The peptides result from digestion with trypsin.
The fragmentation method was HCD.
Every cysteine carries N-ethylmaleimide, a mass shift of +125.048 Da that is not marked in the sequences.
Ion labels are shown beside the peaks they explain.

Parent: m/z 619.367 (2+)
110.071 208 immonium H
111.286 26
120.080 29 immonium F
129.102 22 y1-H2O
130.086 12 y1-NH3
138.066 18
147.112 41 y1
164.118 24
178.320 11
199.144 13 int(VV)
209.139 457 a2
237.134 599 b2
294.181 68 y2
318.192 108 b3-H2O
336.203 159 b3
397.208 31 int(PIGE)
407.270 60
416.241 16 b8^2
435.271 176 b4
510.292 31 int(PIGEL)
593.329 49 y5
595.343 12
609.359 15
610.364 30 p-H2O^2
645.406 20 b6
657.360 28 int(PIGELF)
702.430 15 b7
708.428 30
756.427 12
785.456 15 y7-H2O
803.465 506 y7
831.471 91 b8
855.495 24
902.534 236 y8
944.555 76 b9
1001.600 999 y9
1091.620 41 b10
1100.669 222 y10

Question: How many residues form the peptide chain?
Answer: 11 amino acid residues.

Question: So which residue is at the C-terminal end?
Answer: K, lysine.

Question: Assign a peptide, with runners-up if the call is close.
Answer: HVVVPIGELFK [very strong, 99%]

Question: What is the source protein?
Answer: Tyrosine--tRNA ligase (RHTO0S_04e00628g, A0A061ANA1, Rhodotorula toruloides), residues 280 to 290 (shared; other genes: 2).

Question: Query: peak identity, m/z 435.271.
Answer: The peak at m/z 435.271 comes from b4, that is, the first 4 residues (HVVV), charge 1+.